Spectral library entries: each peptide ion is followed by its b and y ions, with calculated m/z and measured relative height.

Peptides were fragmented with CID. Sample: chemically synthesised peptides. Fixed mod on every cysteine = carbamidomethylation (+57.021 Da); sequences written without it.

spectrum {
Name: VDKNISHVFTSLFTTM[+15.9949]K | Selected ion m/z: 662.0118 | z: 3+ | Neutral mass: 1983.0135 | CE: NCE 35
质荷比	相对强度 %	归属
198.102	0.6	y3 2+
215.103	6.9	b2
294.148	6.4	y2
322.160	1.3	y5 2+
329.182	1.7	b6 2+
343.198	3.2	b3
378.702	2.0	y6 2+
395.196	15.4	y3
397.711	27.5	b7 2+
422.218	1.7	y7 2+
447.246	75.6	b8 2+
457.241	8.5	b4
472.742	6.0	y8 2+
496.244	40.3	y4
520.780	52.1	b9 2+
546.276	4.5	y9 2+
570.325	15.7	b5
571.304	48.3	b10 2+
595.810	11.6	y10 2+
614.820	27.0	b11 2+
643.312	100.0	y5
657.357	2.2	b6
671.362	21.5	b12 2+
707.855	14.3	y12 2+
744.896	39.9	b13 2+
756.396	31.0	y6
764.397	12.7	y13 2+
794.416	37.8	b7
795.420	31.3	b14 2+
821.419	56.8	y14 2+
843.428	43.7	y7
845.944	11.4	b15 2+
885.466	43.8	y15 2+
893.484	9.1	b8
919.461	16.9	b16 2+
942.980	7.6	y16 2+
944.476	73.2	y8
1040.552	5.2	b9
1091.544	87.5	y9
1141.600	2.3	b10
1190.613	10.8	y10
1228.632	0.8	b11
1327.672	0.1	y11
1341.716	0.8	b12
1414.703	0.1	y12
1488.785	0.5	b13
}

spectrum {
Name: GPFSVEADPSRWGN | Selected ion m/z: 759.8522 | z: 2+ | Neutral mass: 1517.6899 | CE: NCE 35
质荷比	相对强度 %	归属
302.150	3.5	b3
376.162	10.4	y3
389.182	2.9	b4
416.191	0.4	y7 2+
488.250	7.4	b5
516.231	1.6	y9 2+
532.263	5.8	y4
565.765	1.2	y10 2+
572.275	4.1	b11 2+
609.281	0.8	y11 2+
617.293	8.8	b6
619.295	4.5	y5
665.315	15.3	b12 2+
682.815	5.1	y12 2+
688.330	9.4	b7
693.826	20.6	b13 2+
716.347	100.0	y6
731.341	13.0	y13 2+
803.357	40.2	b8
831.374	35.0	y7
900.410	1.2	b9
902.411	33.0	y8
987.442	4.0	b10
1031.454	50.8	y9
1130.522	10.8	y10
1143.543	33.4	b11
1217.555	9.3	y11
1329.622	3.8	b12
1364.623	1.8	y12
1386.644	2.6	b13
}

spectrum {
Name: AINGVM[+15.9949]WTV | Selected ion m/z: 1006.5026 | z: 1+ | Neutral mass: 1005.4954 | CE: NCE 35
质荷比	相对强度 %	归属
356.193	2.0	b4
405.213	4.2	y3
455.261	7.5	b5
552.249	53.9	y4
602.297	39.9	b6
651.317	6.8	y5
708.339	8.5	y6
788.376	82.6	b7
822.381	71.0	y7
889.424	100.0	b8
935.466	0.7	y8
}

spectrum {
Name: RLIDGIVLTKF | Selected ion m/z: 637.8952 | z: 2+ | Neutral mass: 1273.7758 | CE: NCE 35
质荷比	相对强度 %	归属
270.192	1.1	b2
278.166	0.5	b5 2+
294.181	20.0	y2
304.194	0.2	y5 2+
334.708	0.2	b6 2+
383.277	3.4	b3
384.242	5.0	b7 2+
389.247	0.1	y7 2+
395.229	21.4	y3
440.784	3.9	b8 2+
491.308	13.3	b9 2+
498.303	71.1	b4
503.303	0.1	y9 2+
508.313	15.6	y4
607.381	8.7	y5
668.409	27.4	b6
720.465	0.7	y6
767.477	63.2	b7
777.487	36.2	y7
880.561	100.0	b8
892.514	1.8	y8
981.609	93.3	b9
1005.598	0.3	y9
1109.704	4.3	b10
1118.682	1.1	y10
}

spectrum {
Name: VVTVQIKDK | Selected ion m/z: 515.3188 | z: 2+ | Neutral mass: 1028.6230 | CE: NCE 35
质荷比	相对强度 %	归属
147.113	0.8	y1
199.144	15.5	b2
252.163	0.1	y4 2+
262.140	7.1	y2
300.192	8.1	b3
316.192	1.2	y5 2+
365.727	1.5	y6 2+
390.235	5.6	y3
399.260	1.6	b4
416.250	66.0	y7 2+
442.266	1.6	b8 2+
465.785	21.7	y8 2+
503.319	12.2	y4
527.319	1.8	b5
631.377	24.5	y5
640.403	4.5	b6
730.446	19.4	y6
768.498	1.6	b7
831.493	100.0	y7
883.525	11.3	b8
930.562	2.7	y8
}

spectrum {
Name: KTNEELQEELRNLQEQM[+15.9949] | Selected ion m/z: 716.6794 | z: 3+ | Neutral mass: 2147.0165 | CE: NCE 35
质荷比	相对强度 %	归属
230.150	0.1	b2
237.121	0.2	b4 2+
294.112	4.8	y2
344.193	0.2	b3
358.185	0.2	b6 2+
422.214	0.2	b7 2+
423.154	6.4	y3
473.235	0.8	b4
486.735	0.3	b8 2+
524.266	1.1	y8 2+
551.213	12.1	y4
551.257	12.1	b9 2+
602.278	1.2	b5
607.799	2.0	b10 2+
653.309	2.5	y10 2+
664.297	4.9	y5
685.849	18.9	b11 2+
742.871	4.5	b12 2+
778.340	5.9	y6
799.413	48.0	b13 2+
838.401	0.3	y13 2+
843.421	1.4	b7
863.442	100.0	b14 2+
902.923	0.5	y14 2+
927.963	59.4	b15 2+
934.441	7.0	y7
959.944	0.4	y15 2+
972.463	0.6	b8
991.993	93.4	b16 2+
1010.468	1.7	y16 2+
1047.525	0.9	y8
1101.506	0.9	b9
1176.568	0.1	y9
1214.590	0.2	b10
1305.610	0.3	y10
1370.691	0.1	b11
1433.669	0.1	y11
}

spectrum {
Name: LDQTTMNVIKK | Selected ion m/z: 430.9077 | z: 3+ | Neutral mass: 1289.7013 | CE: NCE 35
质荷比	相对强度 %	归属
138.108	0.8	y2 2+
147.113	0.8	y1
194.650	0.1	y3 2+
229.118	15.8	b2
244.184	1.3	y4 2+
275.208	0.8	y2
301.205	1.9	y5 2+
357.177	2.8	b3
366.725	2.4	y6 2+
388.292	4.6	y3
417.249	7.4	y7 2+
458.225	1.0	b4
467.773	22.4	y8 2+
487.360	1.9	y4
531.802	50.4	y9 2+
559.272	1.6	b5
572.805	0.8	b10 2+
589.316	100.0	y10 2+
601.403	4.1	y5
690.313	1.2	b6
732.444	0.8	y6
804.356	0.9	b7
833.491	0.8	y7
903.424	0.2	b8
934.539	0.5	y8
1016.508	0.3	b9
}

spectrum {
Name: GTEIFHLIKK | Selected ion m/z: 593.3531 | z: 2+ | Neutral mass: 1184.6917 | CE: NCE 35
质荷比	相对强度 %	归属
275.208	17.7	y2
288.119	18.5	b3
319.721	0.8	y5 2+
343.169	0.6	b6 2+
388.292	12.5	y3
393.255	1.9	y6 2+
401.203	8.5	b4
449.797	22.9	y7 2+
456.253	1.0	b8 2+
501.376	21.9	y4
514.319	38.1	y8 2+
520.300	8.0	b9 2+
548.271	5.4	b5
564.842	13.0	y9 2+
638.435	46.8	y5
685.330	19.9	b6
785.503	95.5	y6
798.414	42.9	b7
898.587	35.3	y7
911.499	100.0	b8
1027.630	12.7	y8
1039.594	46.9	b9
}

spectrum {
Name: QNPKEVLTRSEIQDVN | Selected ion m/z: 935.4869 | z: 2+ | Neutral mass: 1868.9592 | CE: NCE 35
质荷比	相对强度 %	归属
340.162	1.2	b3
347.156	0.3	y3
468.257	0.9	b4
475.215	8.0	y4
531.265	0.9	y9 2+
577.320	0.6	b10 2+
588.299	4.8	y5
597.299	1.2	b5
637.341	19.8	y11 2+
641.841	5.8	b11 2+
696.367	2.9	b6
698.383	4.5	b12 2+
701.862	0.7	y12 2+
717.341	2.2	y6
762.412	14.5	b13 2+
804.373	23.3	y7
809.452	2.2	b7
814.436	26.9	y14 2+
819.926	65.6	b14 2+
869.460	100.0	b15 2+
871.458	7.6	y15 2+
910.499	7.0	b8
960.474	5.3	y8
1061.522	7.9	y9
1066.600	5.0	b9
1153.632	3.2	b10
1174.606	8.1	y10
1273.675	6.2	y11
1282.675	6.7	b11
1395.759	9.9	b12
1402.717	4.6	y12
1523.818	0.4	b13
1627.865	2.8	y14
1737.913	0.2	b15
}

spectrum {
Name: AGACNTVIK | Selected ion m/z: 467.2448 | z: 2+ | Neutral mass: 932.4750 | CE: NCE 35
质荷比	相对强度 %	归属
129.066	0.1	b2
147.113	21.5	y1
200.103	13.4	b3
230.660	0.2	y4 2+
260.197	30.7	y2
359.265	39.1	y3
360.134	11.7	b4
367.697	13.9	y6 2+
403.215	100.0	y7 2+
431.726	33.2	y8 2+
460.313	26.6	y4
474.177	3.0	b5
574.356	45.5	y5
575.224	13.9	b6
674.293	9.1	b7
734.387	58.8	y6
787.377	36.2	b8
805.424	20.7	y7
862.445	8.9	y8
}

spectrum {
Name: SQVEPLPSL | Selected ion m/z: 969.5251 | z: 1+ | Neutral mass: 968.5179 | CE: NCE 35
质荷比	相对强度 %	归属
315.166	1.5	b3
316.187	22.6	y3
429.271	1.3	y4
444.209	7.1	b4
526.324	68.5	y5
541.262	1.9	b5
654.346	100.0	b6
655.366	11.6	y6
751.398	2.3	b7
754.435	7.2	y7
838.430	14.3	b8
882.493	0.1	y8
}

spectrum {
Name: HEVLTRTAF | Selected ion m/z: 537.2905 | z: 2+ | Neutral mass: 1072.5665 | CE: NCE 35
质荷比	相对强度 %	归属
166.086	2.1	y1
237.123	1.0	y2
240.134	1.2	b4 2+
267.109	42.8	b2
298.164	0.1	y5 2+
338.171	1.1	y3
354.706	1.7	y6 2+
366.177	12.7	b3
368.709	5.1	b6 2+
404.240	0.3	y7 2+
419.233	7.8	b7 2+
454.751	38.9	b8 2+
468.761	0.2	y8 2+
479.261	6.9	b4
494.272	5.1	y4
580.309	1.4	b5
595.320	17.2	y5
708.404	44.8	y6
736.410	2.3	b6
807.472	100.0	y7
837.458	0.7	b7
908.495	2.2	b8
936.515	35.2	y8
}

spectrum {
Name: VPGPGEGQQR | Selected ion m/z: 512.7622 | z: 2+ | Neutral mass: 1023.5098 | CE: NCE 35
质荷比	相对强度 %	归属
175.119	0.8	y1
197.128	2.3	b2
254.150	1.3	b3
303.178	0.8	y2
309.154	0.4	y5 2+
337.664	0.2	y6 2+
351.203	0.2	b4
386.191	10.0	y7 2+
408.224	0.4	b5
414.702	19.0	y8 2+
431.236	0.6	y3
463.228	100.0	y9 2+
488.258	8.1	y4
537.267	0.9	b6
594.288	0.1	b7
617.300	1.8	y5
674.322	3.6	y6
722.347	0.3	b8
771.374	5.1	y7
828.396	16.5	y8
850.405	1.1	b9
925.449	1.2	y9
}

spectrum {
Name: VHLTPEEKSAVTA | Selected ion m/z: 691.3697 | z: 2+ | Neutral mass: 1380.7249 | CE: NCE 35
质荷比	相对强度 %	归属
191.103	0.1	y2
237.135	38.2	b2
290.171	3.3	y3
339.184	1.0	b6 2+
350.219	42.9	b3
353.193	0.6	y7 2+
361.208	0.7	y4
403.706	0.7	b7 2+
448.240	1.1	y5
451.266	54.6	b4
466.240	2.0	y9 2+
467.753	2.4	b8 2+
511.269	2.7	b9 2+
546.788	17.9	b10 2+
548.319	1.7	b5
573.306	3.1	y11 2+
576.335	6.1	y6
596.322	99.6	b11 2+
641.836	14.9	y12 2+
646.846	73.1	b12 2+
677.362	9.1	b6
705.378	4.7	y7
806.404	18.1	b7
834.420	1.5	y8
931.473	100.0	y9
934.499	8.5	b8
1021.531	1.7	b9
1032.521	58.6	y10
1092.568	12.8	b10
1145.605	59.2	y11
1191.637	31.3	b11
1282.664	0.1	y12
1292.684	0.2	b12
}